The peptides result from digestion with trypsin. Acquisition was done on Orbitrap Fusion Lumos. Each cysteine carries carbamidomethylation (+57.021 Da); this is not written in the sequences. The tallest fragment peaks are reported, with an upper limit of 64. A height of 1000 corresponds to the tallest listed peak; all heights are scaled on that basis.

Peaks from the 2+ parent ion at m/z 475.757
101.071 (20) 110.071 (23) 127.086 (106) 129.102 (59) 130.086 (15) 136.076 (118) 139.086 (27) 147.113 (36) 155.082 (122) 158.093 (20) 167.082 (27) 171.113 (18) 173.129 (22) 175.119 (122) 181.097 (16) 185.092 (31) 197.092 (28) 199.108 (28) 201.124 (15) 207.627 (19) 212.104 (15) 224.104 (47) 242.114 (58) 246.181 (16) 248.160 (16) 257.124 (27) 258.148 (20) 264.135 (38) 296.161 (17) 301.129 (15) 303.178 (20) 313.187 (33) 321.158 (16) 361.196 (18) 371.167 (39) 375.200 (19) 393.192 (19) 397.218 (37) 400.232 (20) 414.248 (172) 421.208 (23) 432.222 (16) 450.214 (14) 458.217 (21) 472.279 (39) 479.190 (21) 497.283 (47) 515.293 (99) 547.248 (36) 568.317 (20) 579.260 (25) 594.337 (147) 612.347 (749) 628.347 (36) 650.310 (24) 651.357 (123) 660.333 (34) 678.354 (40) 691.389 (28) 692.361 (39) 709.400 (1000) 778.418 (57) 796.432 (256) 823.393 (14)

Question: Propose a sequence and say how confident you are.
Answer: GPSPPTPAAR
P(correct): 0.99

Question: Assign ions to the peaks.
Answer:
| m/z | ion |
|---|---|
| 175.119 | y1 |
| 414.248 | y4 |
| 515.293 | y5 |
| 258.148 | y5++ |
| 612.347 | y6 |
| 709.400 | y7 |
| 796.432 | y8 |
| 155.082 | b2 |
| 242.114 | b3 |
| 158.093 | y1-NH3 |
| 397.218 | y4-NH3 |
| 497.283 | y5-H2O |
| 594.337 | y6-H2O |
| 691.389 | y7-H2O |
| 778.418 | y8-H2O |
| 224.104 | b3-H2O |
| 321.158 | b4-H2O |
| 127.086 | a2 |
| 167.082 | internal-PS-H2O |
| 171.113 | internal-PT-CO |
| 181.097 | internal-PT-H2O |
| 185.092 | internal-PS |
| 199.108 | internal-PT |
| 296.161 | internal-PPT |

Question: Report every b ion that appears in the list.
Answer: b2 and b3.

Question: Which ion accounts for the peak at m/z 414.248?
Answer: For m/z 414.248, the assignment is y4: the last 4 residues (PAAR), charge 1+.